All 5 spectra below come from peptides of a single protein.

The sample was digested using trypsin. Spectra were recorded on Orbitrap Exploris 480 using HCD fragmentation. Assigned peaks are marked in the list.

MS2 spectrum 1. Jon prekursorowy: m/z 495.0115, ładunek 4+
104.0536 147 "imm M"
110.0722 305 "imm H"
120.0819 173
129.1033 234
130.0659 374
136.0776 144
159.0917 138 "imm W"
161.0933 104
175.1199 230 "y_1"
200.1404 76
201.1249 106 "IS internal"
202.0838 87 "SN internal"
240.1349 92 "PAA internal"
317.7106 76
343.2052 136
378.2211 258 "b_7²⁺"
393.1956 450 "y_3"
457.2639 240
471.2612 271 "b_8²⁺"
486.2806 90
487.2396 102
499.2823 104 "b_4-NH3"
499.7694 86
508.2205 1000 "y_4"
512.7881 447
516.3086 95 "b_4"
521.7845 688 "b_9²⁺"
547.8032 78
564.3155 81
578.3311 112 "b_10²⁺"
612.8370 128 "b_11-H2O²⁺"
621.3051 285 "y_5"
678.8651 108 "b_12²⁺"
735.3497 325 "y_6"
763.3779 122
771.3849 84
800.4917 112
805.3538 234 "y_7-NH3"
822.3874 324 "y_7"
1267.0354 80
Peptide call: HKLHPAAWTISNIDSMR
Match probability: 99%

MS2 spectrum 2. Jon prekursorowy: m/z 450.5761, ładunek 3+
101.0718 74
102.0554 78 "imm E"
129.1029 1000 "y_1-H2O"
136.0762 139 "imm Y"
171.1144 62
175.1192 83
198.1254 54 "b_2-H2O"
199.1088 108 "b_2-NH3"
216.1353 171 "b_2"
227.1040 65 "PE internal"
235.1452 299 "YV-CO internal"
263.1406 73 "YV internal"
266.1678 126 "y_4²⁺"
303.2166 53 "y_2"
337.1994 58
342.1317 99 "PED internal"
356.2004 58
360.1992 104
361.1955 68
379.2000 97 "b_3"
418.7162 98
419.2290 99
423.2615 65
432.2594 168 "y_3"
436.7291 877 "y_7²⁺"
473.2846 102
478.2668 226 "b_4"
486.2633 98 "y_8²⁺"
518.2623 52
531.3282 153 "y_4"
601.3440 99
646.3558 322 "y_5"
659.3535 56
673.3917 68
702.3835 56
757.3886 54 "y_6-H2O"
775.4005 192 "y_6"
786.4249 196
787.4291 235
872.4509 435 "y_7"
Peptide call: SKYVPEDVERK
Match probability: 99%

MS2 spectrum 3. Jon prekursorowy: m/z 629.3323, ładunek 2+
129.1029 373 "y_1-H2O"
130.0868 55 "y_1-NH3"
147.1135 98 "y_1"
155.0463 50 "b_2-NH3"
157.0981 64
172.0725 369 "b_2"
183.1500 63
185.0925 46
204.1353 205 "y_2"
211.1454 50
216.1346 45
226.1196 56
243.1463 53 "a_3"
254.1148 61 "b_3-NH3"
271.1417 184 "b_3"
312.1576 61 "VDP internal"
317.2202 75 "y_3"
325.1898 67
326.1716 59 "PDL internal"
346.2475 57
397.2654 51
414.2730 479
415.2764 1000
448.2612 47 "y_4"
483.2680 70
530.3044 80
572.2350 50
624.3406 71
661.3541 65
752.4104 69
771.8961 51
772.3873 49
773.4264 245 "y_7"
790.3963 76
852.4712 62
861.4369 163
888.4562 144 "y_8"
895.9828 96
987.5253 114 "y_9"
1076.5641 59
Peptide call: GNVVDPDLMIGK
Match probability: 99%

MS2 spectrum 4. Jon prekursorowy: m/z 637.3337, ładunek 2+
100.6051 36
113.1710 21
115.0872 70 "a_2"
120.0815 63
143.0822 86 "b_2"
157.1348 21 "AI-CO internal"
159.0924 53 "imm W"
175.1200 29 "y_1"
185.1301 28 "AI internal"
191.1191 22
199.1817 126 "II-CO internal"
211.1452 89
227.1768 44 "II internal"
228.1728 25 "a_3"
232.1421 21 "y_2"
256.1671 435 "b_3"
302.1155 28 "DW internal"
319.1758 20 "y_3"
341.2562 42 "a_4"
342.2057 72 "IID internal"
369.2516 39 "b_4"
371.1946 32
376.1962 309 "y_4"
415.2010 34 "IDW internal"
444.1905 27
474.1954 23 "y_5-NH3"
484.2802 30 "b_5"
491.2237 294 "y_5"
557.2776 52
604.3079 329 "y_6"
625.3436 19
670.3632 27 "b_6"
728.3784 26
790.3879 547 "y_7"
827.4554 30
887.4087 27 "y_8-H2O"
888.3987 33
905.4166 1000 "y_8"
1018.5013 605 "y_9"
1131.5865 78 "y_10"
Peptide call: AAIIDWLDGSGR
Match probability: 99%

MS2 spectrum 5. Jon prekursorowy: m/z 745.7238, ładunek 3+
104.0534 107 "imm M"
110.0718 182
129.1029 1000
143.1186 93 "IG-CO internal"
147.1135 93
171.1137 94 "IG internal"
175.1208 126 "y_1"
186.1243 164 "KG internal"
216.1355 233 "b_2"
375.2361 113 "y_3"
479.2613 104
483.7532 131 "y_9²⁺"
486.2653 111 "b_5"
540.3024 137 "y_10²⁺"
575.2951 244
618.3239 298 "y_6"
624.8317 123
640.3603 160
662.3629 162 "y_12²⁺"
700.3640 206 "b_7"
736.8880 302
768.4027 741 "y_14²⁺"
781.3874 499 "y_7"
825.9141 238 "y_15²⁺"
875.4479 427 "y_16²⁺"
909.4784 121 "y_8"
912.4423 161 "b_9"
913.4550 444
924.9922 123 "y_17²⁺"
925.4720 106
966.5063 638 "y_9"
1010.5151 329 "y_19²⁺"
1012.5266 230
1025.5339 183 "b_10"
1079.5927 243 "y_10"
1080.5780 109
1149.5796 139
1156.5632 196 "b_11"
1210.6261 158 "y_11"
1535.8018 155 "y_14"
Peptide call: SKGNVVDPDLMIGKYGADTVR
Match probability: 99%
Probable co-eluting peptide: ELVHVSNVFYQR [z=2] - b_4 479.26, y_7 913.46, y_8 1012.53, y_9 1149.58

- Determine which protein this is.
  Leucine--tRNA ligase (leuS, A0A4P6HP58, Solidesulfovibrio carbinolicus).

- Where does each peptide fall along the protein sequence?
  SKYVPEDVERK (2-12), HKLHPAAWTISNIDSMR (92-108), AAIIDWLDGSGR (404-415), SKGNVVDPDLMIGKYGADTVR (589-609), GNVVDPDLMIGK (591-602).

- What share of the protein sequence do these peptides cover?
  They cover 7% of the protein, 61 of its 837 residues.